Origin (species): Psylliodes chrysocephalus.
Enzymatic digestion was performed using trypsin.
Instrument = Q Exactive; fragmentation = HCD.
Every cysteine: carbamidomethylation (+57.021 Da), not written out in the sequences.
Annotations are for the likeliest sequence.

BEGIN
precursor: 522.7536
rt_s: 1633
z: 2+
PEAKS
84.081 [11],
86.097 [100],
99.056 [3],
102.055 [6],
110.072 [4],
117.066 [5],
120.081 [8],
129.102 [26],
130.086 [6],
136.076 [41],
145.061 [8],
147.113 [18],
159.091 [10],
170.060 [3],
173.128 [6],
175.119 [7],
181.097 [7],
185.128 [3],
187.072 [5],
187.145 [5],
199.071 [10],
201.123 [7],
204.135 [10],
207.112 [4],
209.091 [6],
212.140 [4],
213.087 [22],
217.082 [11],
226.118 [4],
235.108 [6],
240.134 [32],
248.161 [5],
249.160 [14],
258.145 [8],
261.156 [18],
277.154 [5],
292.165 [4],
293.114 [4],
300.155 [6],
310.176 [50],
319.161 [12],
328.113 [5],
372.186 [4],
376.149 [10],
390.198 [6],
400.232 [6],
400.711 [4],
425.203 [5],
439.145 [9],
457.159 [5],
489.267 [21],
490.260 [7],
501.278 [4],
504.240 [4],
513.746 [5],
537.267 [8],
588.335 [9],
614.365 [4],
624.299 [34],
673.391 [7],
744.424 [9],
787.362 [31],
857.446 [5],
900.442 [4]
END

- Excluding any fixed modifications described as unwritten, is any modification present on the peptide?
  Modifications to report: none.

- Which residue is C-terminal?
  K (lysine).

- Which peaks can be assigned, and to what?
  {"y1": 147.113, "y2": 261.156, "y3": 390.198, "y4": 537.267, "y5": 624.299, "y6": 787.362, "y7": 900.442, "b2": 145.061, "b3": 258.145, "y1-H2O": 129.102, "y1-NH3": 130.086, "y3-H2O": 372.186, "b3-H2O": 240.134, "a2": 117.066, "precursor-H2O++": 513.746, "SL-CO internal": 173.128, "SL internal": 201.123, "SF-CO internal": 207.112, "SF internal": 235.108, "LY-CO internal": 249.160, "LY internal": 277.154, "K-NH3 immonium": 84.081, "L/I immonium": 86.097, "E immonium": 102.055, "F immonium": 120.081, "Y immonium": 136.076}

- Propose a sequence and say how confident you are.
  GSLYSFENK, firm

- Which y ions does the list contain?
  y1, y2, y3, y4, y5, y6 and y7.

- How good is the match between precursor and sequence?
  Compared with the calculated m/z (522.7535), the error amounts to +0.3 ppm.